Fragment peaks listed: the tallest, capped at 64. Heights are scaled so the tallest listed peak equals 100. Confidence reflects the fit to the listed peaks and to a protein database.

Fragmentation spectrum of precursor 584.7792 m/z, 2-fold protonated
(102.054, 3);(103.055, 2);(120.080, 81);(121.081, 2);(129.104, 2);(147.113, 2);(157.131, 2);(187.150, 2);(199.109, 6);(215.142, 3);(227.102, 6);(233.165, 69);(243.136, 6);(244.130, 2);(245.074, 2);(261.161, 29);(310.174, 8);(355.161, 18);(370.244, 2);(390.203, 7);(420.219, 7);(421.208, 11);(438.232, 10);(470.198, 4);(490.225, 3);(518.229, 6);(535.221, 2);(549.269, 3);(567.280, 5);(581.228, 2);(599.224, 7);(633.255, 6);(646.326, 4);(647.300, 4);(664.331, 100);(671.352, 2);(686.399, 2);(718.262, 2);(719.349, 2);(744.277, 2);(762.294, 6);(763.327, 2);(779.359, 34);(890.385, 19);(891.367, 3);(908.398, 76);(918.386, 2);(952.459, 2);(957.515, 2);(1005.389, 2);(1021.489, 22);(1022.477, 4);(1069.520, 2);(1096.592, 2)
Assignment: FLEDPEQYK (firm, 99%)
Molecular formula: C54H77N11O18
Matched intensity: 87%
Cleavages seen: 8 of 8
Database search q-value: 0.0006
Protein match: COP9 signalosome complex subunit 3 (LOC101500162, A0A1S2XHV4)
Residues: 357-365
Organism: Cicer arietinum
Order not fixed by the main ion series: none
Fragment annotation: 664.33 (y5) | 120.08 (immonium F) | 908.40 (y7) | 233.17 (a2) | 779.36 (y6) | 261.16 (b2) | 1021.49 (y8) | 890.39 (y7-H2O) | 355.16 (int PEQ) | 421.21 (y3-NH3) | 438.23 (y3) | 310.17 (y2) | 390.20 (b3) | 227.10 (int PE) | 518.23 (int PEQY) | 243.14 (int LE) | 199.11 (int PE-CO) | 567.28 (y4) | 646.33 (y5-H2O) | 647.30 (y5-NH3) | 102.05 (immonium E) | 891.37 (y7-NH3) | 549.27 (y4-H2O) | 129.10 (y1-H2O) | 147.11 (y1)

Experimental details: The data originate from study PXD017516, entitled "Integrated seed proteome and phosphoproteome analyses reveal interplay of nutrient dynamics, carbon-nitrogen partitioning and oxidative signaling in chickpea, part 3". Biological source: Cicer arietinum. Phosphoproteome study of chickpea seeds across three sequential developmental phases (nutrient synthesis, accumulation and utilization), spanning the photoheterotrophic developing seed to mature and germinating seeds. TiO2-enriched phosphopeptides from each phase were analysed in triplicate. Proteins were cut into peptides with trypsin. Source instrument: TripleTOF 6600.